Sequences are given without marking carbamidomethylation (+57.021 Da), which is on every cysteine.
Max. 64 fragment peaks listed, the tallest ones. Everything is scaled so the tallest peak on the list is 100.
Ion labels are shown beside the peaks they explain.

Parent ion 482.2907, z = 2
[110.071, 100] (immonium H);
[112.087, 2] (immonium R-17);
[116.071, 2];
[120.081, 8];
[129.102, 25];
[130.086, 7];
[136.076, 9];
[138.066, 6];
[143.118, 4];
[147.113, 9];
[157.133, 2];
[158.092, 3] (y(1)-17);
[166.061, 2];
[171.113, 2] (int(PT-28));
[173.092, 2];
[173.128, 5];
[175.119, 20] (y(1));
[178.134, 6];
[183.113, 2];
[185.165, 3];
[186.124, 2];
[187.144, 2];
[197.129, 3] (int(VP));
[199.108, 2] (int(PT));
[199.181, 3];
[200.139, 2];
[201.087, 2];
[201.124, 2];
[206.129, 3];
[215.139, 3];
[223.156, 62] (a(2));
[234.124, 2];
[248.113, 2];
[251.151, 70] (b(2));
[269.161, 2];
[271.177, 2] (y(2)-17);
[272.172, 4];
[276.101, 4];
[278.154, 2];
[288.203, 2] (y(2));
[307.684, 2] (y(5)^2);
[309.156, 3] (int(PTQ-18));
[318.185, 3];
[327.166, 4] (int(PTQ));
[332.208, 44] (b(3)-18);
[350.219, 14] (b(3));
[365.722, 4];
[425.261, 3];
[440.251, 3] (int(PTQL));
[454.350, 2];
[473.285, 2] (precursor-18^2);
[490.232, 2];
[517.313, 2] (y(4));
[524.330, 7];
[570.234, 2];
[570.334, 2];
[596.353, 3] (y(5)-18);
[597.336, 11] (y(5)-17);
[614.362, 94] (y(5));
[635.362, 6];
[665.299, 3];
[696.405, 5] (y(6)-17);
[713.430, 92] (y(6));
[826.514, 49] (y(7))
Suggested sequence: HLVPTQLR (almost certain)
Theoretical neutral mass: 962.5661 Da | Precursor error: +0.7 ppm | Bond coverage: 6 of 7 | Termini: one end was not made by the enzyme | Order taken from the database: T5-Q6

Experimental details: The proteins had been digested by trypsin. Spectra were recorded on Orbitrap Exploris 480 using HCD fragmentation.